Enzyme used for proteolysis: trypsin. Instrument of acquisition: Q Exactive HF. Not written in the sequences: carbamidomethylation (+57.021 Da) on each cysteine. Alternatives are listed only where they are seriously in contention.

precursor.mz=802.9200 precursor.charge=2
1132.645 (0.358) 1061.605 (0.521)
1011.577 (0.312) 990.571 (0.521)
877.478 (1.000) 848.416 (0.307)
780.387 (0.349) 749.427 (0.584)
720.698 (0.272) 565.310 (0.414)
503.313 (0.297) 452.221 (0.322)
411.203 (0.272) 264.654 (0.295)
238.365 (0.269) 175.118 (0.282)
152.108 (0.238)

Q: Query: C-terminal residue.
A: Residue: arginine (R).

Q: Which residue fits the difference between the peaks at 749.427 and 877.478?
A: The observed gap, 128.051, agrees with the residue mass of glutamine (Q), 128.059.

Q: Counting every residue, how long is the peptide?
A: Residues: 15.

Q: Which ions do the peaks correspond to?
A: 175.12 = y1; 452.22 = y3; 565.31 = y4; 749.43 = y6; 877.48 = y7; 990.57 = y8; 1061.61 = y9; 1132.65 = y10

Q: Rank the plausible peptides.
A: ADANTAAIQAILYNR (0.99)

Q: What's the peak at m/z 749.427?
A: The m/z 749.427 peak is y6, meaning the last 6 residues (AILYNR), charge 1+.

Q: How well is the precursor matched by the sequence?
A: Using the theoretical m/z of 802.9232, one obtains an error of -4.0 ppm.